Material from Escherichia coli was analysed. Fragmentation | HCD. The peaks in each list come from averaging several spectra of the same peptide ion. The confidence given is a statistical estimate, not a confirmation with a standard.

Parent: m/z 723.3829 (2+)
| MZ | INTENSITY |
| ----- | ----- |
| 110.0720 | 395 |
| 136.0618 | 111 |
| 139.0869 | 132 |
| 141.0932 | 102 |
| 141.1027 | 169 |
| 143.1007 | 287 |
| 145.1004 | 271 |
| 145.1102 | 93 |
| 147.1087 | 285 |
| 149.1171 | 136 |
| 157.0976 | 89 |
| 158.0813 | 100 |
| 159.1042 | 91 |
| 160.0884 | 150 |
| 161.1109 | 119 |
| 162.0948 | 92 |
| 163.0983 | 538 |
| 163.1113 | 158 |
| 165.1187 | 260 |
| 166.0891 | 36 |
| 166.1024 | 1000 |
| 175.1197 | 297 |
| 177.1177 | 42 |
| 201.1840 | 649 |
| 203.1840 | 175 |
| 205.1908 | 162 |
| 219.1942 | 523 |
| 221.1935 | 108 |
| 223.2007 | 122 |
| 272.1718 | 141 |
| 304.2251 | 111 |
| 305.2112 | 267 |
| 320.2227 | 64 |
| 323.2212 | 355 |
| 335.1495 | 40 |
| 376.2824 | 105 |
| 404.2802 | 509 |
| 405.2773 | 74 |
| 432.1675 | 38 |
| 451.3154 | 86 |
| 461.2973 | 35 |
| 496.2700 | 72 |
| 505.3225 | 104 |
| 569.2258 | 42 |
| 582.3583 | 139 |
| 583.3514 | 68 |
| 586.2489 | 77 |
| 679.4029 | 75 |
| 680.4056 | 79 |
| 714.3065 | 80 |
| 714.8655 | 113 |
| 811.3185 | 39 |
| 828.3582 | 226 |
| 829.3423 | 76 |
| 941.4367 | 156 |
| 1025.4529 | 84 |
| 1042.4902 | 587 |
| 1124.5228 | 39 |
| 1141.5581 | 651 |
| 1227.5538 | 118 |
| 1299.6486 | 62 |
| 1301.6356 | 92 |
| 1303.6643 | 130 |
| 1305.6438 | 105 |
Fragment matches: 110.0720 -> imm(H); 175.1197 -> y1; 305.2112 -> intact tag; 335.1495 -> y2; 376.2824 -> a1; 404.2802 -> b1; 405.2773 -> b1 13C; 432.1675 -> y3-NH3; 505.3225 -> b2; 569.2258 -> y4-NH3; 586.2489 -> y4; 714.3065 -> y6; 714.8655 -> precursor-NH3 2+; 811.3185 -> y7-NH3; 828.3582 -> y7; 941.4367 -> y8; 1025.4529 -> y9-NH3; 1042.4902 -> y9
Interpretation: [iTRAQ8plex]-VTINGAHNC[Carbamidomethyl]R
Match probability: 0.99
Runners-up: none
Formula: C52[13C]7H100N21[15N]O18S
Theoretical neutral mass: 1444.7512 Da
Share of listed intensity explained: 28%
Stretches of unproven order: G5-A6, H7-N8